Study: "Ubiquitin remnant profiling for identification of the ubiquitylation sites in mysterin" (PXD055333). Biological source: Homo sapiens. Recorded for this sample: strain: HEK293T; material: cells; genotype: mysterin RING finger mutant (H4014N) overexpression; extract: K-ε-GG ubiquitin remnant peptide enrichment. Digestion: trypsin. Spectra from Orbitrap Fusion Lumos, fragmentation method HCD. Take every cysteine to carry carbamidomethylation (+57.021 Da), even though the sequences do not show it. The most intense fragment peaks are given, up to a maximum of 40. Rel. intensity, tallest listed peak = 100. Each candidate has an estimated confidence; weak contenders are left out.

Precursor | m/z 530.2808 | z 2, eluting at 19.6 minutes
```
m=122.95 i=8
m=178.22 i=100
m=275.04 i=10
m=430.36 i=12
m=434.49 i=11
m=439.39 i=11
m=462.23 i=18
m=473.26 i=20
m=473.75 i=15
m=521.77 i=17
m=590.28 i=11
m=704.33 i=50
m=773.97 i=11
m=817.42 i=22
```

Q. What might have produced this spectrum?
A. K(gg)LNQGTER
Probability correct: 99%

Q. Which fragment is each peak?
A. 462.23 = y4+, 590.28 = y5+, 704.33 = y6+, 817.42 = y7+, 521.77 = precursor-NH3++

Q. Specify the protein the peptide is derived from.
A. NADPH--cytochrome P450 reductase (POR, P16435), residues 291 to 298.

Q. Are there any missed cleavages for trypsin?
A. No missed cleavages.